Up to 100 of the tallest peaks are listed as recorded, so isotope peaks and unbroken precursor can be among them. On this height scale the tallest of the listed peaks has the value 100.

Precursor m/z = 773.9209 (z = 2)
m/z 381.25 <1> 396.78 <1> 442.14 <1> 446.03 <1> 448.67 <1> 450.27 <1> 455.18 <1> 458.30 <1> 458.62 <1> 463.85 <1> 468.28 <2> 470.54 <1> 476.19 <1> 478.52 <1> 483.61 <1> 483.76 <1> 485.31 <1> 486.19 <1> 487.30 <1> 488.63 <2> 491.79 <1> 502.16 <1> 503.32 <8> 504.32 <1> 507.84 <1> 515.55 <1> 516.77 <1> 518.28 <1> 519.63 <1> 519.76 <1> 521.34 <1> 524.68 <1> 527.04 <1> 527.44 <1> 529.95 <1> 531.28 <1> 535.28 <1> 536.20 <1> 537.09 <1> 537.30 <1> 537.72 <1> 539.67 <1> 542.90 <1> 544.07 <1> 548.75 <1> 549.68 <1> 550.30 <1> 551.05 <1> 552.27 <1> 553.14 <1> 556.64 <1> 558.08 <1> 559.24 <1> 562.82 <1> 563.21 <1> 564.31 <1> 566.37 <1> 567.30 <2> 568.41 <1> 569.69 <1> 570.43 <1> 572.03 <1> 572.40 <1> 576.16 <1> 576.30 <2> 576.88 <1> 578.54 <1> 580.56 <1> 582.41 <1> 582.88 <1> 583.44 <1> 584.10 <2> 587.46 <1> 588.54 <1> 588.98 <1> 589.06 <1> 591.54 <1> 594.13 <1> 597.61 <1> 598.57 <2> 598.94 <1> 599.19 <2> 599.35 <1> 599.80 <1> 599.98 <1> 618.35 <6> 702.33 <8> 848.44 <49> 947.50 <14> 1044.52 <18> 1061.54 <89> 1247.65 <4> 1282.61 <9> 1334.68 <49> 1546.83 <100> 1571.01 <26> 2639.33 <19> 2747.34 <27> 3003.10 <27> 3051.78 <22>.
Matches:
  VLSSVNVTEDEKVK: firm
Calculated mass: 1545.8250 Da; Matched intensity: 61%; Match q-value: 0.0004; Species: Clostridioides difficile; Residues whose order the peaks leave open: V1-L2, S4-V5, T8-E9, E11-K14
Identified fragments: b5-H2O = 468.28, y4-H2O = 485.31, y4 = 503.32, y4 13C = 504.32, y9++ = 531.28, y5 = 618.35, y7 = 848.44, y8 = 947.50, b10 = 1044.52, y9 = 1061.54, y11 = 1247.65, y12 = 1334.68, precursor = 1546.83

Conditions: Sample origin: Clostridioides difficile 630. Sample details: strain: 630; method: 15N metabolic labelling; ZIC-HILIC fractionation; nanoLC FT-ICR MS/MS. The digestion used trypsin.